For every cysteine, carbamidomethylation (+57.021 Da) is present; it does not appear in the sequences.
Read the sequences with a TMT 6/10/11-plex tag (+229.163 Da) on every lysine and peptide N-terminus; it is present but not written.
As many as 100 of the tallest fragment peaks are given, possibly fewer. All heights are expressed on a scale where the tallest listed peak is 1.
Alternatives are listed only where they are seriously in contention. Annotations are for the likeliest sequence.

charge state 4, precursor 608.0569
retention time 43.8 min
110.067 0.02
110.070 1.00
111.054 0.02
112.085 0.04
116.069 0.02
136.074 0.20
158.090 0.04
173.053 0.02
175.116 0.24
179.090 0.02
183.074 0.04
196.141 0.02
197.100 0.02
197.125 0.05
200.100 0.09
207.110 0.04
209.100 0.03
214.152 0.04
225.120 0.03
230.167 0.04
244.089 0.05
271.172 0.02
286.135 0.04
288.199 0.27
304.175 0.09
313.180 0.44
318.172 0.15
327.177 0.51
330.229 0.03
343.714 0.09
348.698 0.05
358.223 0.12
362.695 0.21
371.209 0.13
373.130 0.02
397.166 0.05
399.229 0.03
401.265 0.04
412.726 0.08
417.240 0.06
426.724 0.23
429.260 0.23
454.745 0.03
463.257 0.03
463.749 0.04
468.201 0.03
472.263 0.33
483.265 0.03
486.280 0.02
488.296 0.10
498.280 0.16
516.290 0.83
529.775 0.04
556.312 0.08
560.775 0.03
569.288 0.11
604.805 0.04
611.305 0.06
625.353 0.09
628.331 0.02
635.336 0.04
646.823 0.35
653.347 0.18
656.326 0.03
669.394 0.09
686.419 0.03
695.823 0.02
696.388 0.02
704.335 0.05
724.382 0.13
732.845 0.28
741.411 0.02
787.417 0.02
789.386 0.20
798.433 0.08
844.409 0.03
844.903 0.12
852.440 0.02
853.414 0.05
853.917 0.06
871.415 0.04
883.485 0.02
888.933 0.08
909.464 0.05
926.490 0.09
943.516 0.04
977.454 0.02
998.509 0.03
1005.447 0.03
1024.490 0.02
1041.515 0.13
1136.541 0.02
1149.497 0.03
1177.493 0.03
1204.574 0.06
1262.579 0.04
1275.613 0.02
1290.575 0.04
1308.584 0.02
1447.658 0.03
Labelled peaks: {"175.116": "y1 +R", "288.199": "y2 +L", "417.240": "y3 +E", "686.419": "y5 +IR", "343.714": "y5(2+)", "943.516": "y7 +QE", "472.263": "y7(2+)", "529.775": "y8(2+) +D", "611.305": "y9(2+) +Y", "646.823": "y10(2+) +A", "704.335": "y11(2+) +D", "732.845": "y12(2+) +G", "789.386": "y13(2+) +L", "853.414": "y14(2+) +Q", "888.933": "y15(2+) +A", "358.223": "b1 +Q", "429.260": "b2 +A", "516.290": "b3 +S", "653.347": "b4 +H", "327.177": "b4(2+)", "724.382": "b5 +A", "362.695": "b5(2+)", "852.440": "b6 +Q", "426.724": "b6(2+)", "483.265": "b7(2+) +L", "569.288": "b9(2+) +GD", "604.805": "b10(2+) +A", "158.090": "y1-NH3", "271.172": "y2-NH3", "399.229": "y3-H2O", "556.312": "y4-NH3", "669.394": "y5-NH3", "798.433": "y6-NH3", "926.490": "y7-NH3", "463.257": "y7-H2O(2+)", "463.749": "y7-NH3(2+)", "1041.515": "y8-NH3", "1204.574": "y9-NH3", "1275.613": "y10-NH3", "695.823": "y11-NH3(2+)", "1447.658": "y12-NH3", "844.409": "y14-H2O(2+)", "844.903": "y14-NH3(2+)", "498.280": "b3-H2O", "635.336": "b4-H2O", "318.172": "b4-H2O(2+)", "560.775": "b9-NH3(2+)", "330.229": "a1", "401.265": "a2", "488.296": "a3", "625.353": "a4", "696.388": "a5", "173.053": "internal-GD", "200.100": "internal-AQ", "209.100": "internal-HA", "244.089": "internal-DQ", "286.135": "internal-LGD", "313.180": "internal-AQL", "373.130": "internal-DQE", "110.070": "immonium H", "112.085": "immonium R-NH3", "136.074": "immonium Y", "230.167": "intact tag", "853.917": "y14(2+) isotope"}
Assignment: QASHAQLGDAYDQEIRELR
Confidence in the match: 0.99
Next best: none
Theoretical neutral mass: 2428.2298 Da | Precursor error: -12.9 ppm | Species: Mus musculus | Residues whose order the peaks leave open: Q13-E14, I15-R16

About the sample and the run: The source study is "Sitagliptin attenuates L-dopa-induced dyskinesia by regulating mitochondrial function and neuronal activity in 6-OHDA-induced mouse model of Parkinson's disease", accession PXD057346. In terms of species, the sample is from Mus musculus. Recorded for this sample: run type: fraction series; material: striatum; mixed conditions: vehicle + L-dopa and sitagliptin + L-dopa; fraction: fraction 01. The peptides come from proteins digested with trypsin. The spectra come from Orbitrap Exploris 240, and fragmentation was by HCD.